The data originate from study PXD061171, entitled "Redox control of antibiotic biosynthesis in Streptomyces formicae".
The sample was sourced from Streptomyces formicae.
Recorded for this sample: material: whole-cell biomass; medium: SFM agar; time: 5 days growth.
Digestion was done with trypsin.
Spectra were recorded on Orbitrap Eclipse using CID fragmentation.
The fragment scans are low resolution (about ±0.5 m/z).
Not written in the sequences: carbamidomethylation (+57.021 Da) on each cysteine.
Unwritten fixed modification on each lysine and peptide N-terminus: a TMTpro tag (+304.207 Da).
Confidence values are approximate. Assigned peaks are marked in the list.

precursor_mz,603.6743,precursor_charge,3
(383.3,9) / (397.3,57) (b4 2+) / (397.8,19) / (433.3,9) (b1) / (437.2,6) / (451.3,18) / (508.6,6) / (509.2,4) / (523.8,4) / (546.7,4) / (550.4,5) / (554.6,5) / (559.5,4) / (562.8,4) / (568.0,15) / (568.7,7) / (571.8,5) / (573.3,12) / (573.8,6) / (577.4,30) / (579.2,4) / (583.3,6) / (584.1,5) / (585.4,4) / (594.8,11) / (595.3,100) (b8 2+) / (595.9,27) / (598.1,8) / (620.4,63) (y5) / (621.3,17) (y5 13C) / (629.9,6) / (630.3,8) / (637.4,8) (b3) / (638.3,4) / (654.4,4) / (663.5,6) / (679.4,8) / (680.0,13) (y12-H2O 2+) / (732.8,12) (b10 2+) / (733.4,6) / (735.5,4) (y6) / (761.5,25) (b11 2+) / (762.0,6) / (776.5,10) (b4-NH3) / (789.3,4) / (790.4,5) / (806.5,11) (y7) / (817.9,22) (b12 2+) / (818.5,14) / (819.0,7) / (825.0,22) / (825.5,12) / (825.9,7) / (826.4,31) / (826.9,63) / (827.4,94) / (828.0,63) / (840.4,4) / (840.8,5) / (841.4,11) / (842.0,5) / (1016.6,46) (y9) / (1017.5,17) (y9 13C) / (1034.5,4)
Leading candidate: QFGRPIADFQGLR, probability 99%
Mass error: -0.4 ppm | Explained intensity: 40% | Backbone bonds with an ion: 9 of 12 | Observed mass: 1808.001 Da | Residues the ladder does not order: F2-G3, P5-I6, F9-Q10